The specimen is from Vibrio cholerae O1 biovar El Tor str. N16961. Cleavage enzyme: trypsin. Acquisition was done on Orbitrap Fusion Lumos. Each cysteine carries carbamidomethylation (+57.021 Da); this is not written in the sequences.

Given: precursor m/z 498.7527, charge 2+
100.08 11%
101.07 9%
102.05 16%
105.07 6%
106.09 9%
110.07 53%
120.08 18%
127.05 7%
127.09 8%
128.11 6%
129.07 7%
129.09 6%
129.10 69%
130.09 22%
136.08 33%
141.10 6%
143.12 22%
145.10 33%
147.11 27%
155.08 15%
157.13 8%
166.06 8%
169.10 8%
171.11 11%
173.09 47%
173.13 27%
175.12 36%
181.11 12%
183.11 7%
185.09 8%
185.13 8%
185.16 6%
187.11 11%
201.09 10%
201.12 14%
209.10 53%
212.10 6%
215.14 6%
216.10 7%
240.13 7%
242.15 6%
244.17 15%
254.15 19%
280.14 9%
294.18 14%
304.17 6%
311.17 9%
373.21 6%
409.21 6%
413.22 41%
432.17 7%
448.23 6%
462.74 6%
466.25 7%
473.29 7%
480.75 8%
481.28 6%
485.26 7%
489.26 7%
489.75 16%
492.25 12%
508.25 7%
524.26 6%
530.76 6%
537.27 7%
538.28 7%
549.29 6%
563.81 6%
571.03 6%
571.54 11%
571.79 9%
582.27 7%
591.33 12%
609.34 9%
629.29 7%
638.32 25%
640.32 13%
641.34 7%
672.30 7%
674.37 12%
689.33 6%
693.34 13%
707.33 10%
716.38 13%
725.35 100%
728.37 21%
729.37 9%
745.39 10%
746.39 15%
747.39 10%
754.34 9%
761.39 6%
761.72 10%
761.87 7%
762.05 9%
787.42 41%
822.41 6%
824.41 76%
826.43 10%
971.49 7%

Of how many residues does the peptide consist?
9 residues in total.

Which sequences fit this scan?
ATVSTNEFK [firm]

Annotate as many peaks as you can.
  725.35 y6
  824.41 y7
  129.10 y1-H2O
  173.09 b2
  145.10 a2
  147.11 y1
  638.32 y5
  130.09 y1-NH3
  254.15 b3-H2O
  120.08 Imm-F
  102.05 Imm-E
  155.08 b2-H2O
  244.17 a3
  294.18 y2
  707.33 y6-H2O
  432.17 internal STNE
  537.27 y4

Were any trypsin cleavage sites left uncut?
None present.

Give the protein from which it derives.
Elongation factor P (efp, Q9KNS1), residues 2 to 10.

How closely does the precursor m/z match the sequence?
A theoretical m/z of 498.7535 puts the error at -1.5 ppm.

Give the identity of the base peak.
The ion y6 gives the peak at m/z 725.35; it corresponds to the last 6 residues (STNEFK), charge 1+.